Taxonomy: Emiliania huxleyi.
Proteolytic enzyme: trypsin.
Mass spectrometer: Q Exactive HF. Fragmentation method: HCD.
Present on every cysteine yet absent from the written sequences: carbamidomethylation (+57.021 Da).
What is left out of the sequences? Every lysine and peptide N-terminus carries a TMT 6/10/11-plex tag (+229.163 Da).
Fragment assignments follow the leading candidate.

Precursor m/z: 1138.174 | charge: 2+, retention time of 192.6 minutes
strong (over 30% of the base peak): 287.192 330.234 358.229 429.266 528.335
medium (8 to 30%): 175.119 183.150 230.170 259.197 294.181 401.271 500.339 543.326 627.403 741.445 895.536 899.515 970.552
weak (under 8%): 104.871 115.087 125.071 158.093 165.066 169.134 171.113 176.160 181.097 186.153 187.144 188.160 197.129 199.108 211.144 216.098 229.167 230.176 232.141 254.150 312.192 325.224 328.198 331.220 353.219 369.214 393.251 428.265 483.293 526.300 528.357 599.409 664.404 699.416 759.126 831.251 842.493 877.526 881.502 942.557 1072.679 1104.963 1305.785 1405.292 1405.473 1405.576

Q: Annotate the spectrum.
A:
m/z 158.093: y1-NH3
m/z 169.134: internal VP-CO
m/z 171.113: internal AV
m/z 175.119: y1
m/z 181.097: internal PT-H2O
m/z 183.150: internal PI-CO
m/z 197.129: internal VP
m/z 199.108: internal PT
m/z 211.144: internal PI
m/z 216.098: internal NT
m/z 230.170: cleaved tag
m/z 232.141: y2
m/z 254.150: internal PVG
m/z 259.197: a1
m/z 287.192: b1
m/z 294.181: internal PIT-H2O
m/z 312.192: internal PIT
m/z 328.198: y3-NH3
m/z 330.234: a2
m/z 353.219: internal VPVG
m/z 358.229: b2
m/z 369.214: internal PTLG
m/z 401.271: a3
m/z 428.265: y4-H2O
m/z 429.266: b3
m/z 500.339: a4
m/z 526.300: y5-NH3
m/z 528.335: b4
m/z 543.326: y5
m/z 599.409: a5
m/z 627.403: b5
m/z 699.416: y7
m/z 741.445: b6
m/z 842.493: b7
m/z 877.526: y9-H2O
m/z 881.502: b8-H2O
m/z 895.536: y9
m/z 899.515: b8
m/z 942.557: a9
m/z 970.552: b9
m/z 1305.785: y13

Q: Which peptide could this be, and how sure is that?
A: GAAVVNTGAPITVPVGVPTLGR
Match confidence: confident